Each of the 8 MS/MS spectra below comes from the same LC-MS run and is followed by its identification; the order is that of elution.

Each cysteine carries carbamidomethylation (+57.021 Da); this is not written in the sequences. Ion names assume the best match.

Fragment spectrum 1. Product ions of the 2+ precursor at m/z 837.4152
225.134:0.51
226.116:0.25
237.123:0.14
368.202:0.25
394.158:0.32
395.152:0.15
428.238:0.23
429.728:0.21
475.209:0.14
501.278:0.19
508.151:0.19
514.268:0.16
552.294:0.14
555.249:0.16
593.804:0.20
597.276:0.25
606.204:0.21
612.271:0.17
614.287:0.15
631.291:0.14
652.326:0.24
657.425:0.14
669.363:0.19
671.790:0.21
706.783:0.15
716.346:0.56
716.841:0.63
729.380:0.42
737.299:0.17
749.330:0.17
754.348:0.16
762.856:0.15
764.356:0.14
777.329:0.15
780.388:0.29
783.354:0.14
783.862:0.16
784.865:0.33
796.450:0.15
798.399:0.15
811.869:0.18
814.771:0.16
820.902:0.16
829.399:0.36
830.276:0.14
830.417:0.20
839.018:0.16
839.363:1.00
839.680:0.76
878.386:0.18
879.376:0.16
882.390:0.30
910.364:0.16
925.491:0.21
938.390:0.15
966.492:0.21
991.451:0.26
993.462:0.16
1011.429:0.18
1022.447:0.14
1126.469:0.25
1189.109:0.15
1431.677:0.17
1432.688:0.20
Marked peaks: 749.330 is y6, 991.451 is y8 +LE, 1431.677 is y12, 716.346 is y12(2+), 780.388 is y13(2+) +K, 796.450 is b7, 925.491 is b8 +E, 764.356 is b13(2+), 225.134 is b2-18, 226.116 is b2-17, 716.841 is y12(2+) iso1, 1432.688 is y12 iso1
First choice: NKPTELLEENTEEK (90%)

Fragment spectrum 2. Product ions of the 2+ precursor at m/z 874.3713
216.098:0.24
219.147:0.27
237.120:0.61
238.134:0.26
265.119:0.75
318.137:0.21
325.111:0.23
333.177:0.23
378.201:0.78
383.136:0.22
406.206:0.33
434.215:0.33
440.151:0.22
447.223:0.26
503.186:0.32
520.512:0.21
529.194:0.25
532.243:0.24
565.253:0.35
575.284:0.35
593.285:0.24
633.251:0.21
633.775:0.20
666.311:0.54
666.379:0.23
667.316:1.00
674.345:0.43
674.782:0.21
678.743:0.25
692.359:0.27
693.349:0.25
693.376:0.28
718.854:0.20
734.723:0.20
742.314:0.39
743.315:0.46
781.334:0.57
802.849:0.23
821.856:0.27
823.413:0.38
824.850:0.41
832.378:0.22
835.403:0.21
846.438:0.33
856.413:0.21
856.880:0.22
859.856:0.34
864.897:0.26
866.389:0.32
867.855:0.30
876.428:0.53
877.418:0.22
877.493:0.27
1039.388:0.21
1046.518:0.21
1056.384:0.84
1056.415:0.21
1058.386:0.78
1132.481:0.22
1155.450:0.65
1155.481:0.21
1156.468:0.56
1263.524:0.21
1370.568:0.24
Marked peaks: 434.215 is y3 +VCR, 565.253 is y4 +M, 666.311 is y5 +T, 781.334 is y6 +D, 1056.384 is y8 +CD, 1155.450 is y9 +V, 1370.568 is y11 +SQ, 742.314 is y12(2+) +I, 265.119 is b2 +TY, 378.201 is b3 +I, 593.285 is b5 +SQ, 692.359 is b6 +V, 633.251 is y10-18(2+), 447.223 is b4-18, 575.284 is b5-18, 674.345 is b6-18, 237.120 is a2, 503.186 is int. QVCD
First choice: TYISQVCDDTMVCR (99%)

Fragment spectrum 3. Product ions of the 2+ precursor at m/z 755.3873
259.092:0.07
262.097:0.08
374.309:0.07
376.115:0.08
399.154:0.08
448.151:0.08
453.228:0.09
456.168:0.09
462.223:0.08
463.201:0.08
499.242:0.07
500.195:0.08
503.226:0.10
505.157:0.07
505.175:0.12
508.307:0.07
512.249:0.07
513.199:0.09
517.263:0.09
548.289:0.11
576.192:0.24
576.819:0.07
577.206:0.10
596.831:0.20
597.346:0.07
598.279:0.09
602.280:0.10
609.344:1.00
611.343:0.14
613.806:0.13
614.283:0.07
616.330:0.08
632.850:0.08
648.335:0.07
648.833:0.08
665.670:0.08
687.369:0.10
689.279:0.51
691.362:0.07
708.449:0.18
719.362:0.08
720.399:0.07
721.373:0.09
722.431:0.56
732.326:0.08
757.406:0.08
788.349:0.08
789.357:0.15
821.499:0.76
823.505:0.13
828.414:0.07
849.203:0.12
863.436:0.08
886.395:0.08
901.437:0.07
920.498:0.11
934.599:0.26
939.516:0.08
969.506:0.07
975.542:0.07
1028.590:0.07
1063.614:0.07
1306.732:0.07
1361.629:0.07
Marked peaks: 609.344 is y5, 722.431 is y6 +I, 821.499 is y7 +V, 934.599 is y8 +L, 1063.614 is y9 +E, 596.831 is y10(2+) +E, 576.192 is b5, 689.279 is b6 +L, 788.349 is b7 +V, 901.437 is b8 +I, 259.092 is int. EE, 376.115 is int. DME, 505.157 is int. DMEE
First choice: ADMEELVIPTHVR (99%)

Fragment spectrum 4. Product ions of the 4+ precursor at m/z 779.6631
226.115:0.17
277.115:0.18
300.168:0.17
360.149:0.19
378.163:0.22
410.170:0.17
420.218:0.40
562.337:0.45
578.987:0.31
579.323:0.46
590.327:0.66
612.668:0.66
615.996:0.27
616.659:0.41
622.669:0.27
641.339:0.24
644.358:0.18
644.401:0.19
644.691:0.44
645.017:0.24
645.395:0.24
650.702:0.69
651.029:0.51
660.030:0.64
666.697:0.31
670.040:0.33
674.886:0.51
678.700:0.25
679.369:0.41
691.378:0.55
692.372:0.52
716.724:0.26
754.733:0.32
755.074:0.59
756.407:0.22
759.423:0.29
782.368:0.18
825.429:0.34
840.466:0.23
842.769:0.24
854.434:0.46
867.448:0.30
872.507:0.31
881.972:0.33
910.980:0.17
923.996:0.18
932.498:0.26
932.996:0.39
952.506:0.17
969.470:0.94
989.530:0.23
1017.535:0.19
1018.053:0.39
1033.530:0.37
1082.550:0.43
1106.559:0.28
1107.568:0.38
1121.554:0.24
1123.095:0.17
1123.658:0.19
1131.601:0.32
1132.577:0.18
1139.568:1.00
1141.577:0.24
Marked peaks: 420.218 is y3 +SWK, 590.327 is y5 +GI, 691.378 is y6 +T, 854.434 is y7 +Y, 969.470 is y8 +D, 1082.550 is y9 +L, 1139.568 is y10 +G, 300.168 is b2 +IW, 825.429 is b13(2+), 881.972 is b14(2+) +L, 932.498 is b15(2+) +T, 1017.535 is b17(2+) +LG, 678.700 is b17(3+), 1131.601 is b19(2+) +LD, 754.733 is b19(3+), 842.769 is b21(3+) +YT, 1121.554 is y10-18, 923.996 is b15-17(2+), 1123.095 is b19-17(2+), 755.074 is b19(3+) iso1, 932.996 is b15(2+) iso1
First choice: IWTDRPERPCKPLLTLGLDYTGISWK (90%)

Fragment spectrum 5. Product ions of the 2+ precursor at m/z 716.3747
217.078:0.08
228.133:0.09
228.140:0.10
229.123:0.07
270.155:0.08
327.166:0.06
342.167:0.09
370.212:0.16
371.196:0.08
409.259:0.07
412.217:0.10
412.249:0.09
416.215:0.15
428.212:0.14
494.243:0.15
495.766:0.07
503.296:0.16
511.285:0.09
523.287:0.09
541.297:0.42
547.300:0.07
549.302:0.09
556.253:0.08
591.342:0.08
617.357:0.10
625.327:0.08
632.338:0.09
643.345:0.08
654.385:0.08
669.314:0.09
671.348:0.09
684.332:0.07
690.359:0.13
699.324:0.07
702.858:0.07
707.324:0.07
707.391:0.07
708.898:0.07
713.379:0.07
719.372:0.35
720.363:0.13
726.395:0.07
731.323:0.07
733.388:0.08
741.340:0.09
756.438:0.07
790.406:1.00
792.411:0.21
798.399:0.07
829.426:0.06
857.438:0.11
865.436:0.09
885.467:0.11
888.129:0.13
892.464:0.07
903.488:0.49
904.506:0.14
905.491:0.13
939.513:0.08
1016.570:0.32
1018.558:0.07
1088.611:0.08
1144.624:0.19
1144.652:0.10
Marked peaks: 503.296 is y4, 719.372 is y6 +ES, 790.406 is y7 +A, 903.488 is y8 +L, 1016.570 is y9 +L, 217.078 is b2 +DT, 713.379 is b8, 885.467 is y8-18
First choice: DTGAALLAESRAEK (90%)

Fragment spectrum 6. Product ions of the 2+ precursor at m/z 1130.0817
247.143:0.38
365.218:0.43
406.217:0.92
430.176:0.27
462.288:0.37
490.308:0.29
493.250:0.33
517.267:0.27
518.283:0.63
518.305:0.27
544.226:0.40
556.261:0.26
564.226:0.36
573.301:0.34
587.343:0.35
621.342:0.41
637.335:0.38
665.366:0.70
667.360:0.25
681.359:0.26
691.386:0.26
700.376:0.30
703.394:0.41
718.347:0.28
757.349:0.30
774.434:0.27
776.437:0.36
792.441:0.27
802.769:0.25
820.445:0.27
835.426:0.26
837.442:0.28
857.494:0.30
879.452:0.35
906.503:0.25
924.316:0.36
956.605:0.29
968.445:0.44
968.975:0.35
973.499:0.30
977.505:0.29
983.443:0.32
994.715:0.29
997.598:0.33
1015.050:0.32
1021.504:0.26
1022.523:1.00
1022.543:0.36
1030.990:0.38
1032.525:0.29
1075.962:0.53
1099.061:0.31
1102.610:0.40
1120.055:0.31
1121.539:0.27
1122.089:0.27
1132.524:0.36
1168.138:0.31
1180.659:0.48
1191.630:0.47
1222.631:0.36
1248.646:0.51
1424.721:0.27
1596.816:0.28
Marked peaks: 365.218 is y3 +FAK, 1021.504 is y9, 1191.630 is y11 +GL, 1248.646 is y12 +G, 518.305 is b5, 665.366 is b6 +F, 837.442 is b8 +TA
First choice: TGVFLFTASSGGLPTDEITFAK (90%)

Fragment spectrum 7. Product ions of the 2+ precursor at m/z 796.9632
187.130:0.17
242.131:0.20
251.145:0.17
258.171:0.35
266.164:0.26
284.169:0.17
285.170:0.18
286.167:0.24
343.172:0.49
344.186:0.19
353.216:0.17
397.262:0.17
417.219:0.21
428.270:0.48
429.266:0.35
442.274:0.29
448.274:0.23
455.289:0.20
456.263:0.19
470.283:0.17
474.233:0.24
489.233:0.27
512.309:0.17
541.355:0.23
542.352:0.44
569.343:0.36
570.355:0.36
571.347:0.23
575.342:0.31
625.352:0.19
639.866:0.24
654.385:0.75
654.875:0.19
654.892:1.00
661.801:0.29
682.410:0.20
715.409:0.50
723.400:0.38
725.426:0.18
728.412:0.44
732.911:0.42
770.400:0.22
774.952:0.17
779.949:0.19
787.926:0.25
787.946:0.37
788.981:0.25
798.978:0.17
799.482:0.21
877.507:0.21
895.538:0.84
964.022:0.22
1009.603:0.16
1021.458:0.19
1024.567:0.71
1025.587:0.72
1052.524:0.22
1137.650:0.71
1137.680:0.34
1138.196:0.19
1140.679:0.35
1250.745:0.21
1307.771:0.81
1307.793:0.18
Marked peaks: 284.169 is y2 +HK, 397.262 is y3 +L, 725.426 is y6 +QSI, 895.538 is y8 +GL, 448.274 is y8(2+), 1024.567 is y9 +E, 1137.650 is y10 +L, 1250.745 is y11 +I, 1307.771 is y12 +G, 654.385 is y12(2+), 343.172 is b3 +WVG, 456.263 is b4 +I, 569.343 is b5 +L, 715.409 is b13-17(2+), 787.946 is precursor-18(2+), 654.892 is y12(2+) iso1
First choice: WVGILEGLQSILHK (99%)

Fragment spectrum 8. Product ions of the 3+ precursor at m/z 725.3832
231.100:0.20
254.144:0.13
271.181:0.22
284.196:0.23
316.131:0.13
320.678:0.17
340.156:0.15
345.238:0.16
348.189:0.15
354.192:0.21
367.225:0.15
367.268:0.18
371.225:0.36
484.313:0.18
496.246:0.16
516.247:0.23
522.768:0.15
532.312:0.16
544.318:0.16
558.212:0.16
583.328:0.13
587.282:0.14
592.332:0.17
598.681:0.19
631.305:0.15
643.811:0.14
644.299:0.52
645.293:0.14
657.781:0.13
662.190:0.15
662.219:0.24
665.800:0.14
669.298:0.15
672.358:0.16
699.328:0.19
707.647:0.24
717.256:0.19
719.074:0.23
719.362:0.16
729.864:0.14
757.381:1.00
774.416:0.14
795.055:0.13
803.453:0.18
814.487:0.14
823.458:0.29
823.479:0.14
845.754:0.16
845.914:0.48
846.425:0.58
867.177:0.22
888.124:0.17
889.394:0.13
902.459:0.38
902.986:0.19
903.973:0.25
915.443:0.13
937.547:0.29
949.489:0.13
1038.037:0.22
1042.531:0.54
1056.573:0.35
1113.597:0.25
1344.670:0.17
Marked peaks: 644.299 is y6, 757.381 is y7 +I, 1042.531 is y9 +WV, 845.914 is y15(2+), 902.459 is y16(2+) +I, 1038.037 is y19(2+) +SAI, 371.225 is b4, 484.313 is b5 +I, 348.189 is int. IFS
First choice: VSAIIFSLATEWVISTGHDK (90%)

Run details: Source organism: Homo sapiens. Sample conditions: material: esophagogastric junction tissue. Digestion enzyme: trypsin. Mass spectrometer: autoflex.